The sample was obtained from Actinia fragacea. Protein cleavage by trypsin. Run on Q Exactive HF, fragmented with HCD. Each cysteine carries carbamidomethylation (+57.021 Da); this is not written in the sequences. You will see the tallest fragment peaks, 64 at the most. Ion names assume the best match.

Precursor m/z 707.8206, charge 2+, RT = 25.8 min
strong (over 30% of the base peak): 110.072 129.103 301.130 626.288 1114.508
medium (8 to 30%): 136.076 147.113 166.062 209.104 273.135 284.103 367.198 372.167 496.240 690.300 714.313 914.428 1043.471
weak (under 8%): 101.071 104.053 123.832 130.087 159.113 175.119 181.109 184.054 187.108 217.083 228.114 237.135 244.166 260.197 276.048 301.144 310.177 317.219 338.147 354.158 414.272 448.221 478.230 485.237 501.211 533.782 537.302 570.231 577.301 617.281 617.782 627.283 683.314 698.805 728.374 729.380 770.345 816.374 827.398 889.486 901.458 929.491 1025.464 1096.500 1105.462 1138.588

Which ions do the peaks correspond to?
[(147.113, "y1 +K"), (310.177, "y2 +Y"), (367.198, "y3 +G"), (496.240, "y4 +E"), (627.283, "y5 +M"), (714.313, "y6 +S"), (827.398, "y7 +I"), (914.428, "y8 +S"), (1043.471, "y9 +E"), (1114.508, "y10 +A"), (626.288, "y11²⁺ +H"), (301.130, "b2 +YH"), (372.167, "b3 +A"), (501.211, "b4 +E"), (1105.462, "b10"), (129.103, "y1-H2O"), (130.087, "y1-NH3"), (478.230, "y4-H2O"), (1025.464, "y9-H2O"), (1096.500, "y10-H2O"), (617.281, "y11-H2O²⁺"), (354.158, "b3-H2O"), (570.231, "b5-H2O"), (683.314, "b6-H2O"), (770.345, "b7-H2O"), (273.135, "a2"), (181.109, "int HA-CO"), (209.104, "int HA"), (217.083, "int ES"), (338.147, "int HAE"), (104.053, "immonium M"), (110.072, "immonium H"), (136.076, "immonium Y"), (617.782, "y11-H2O²⁺ M+1")]

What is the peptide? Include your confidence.
YHAESISMEGYK
Match confidence: very high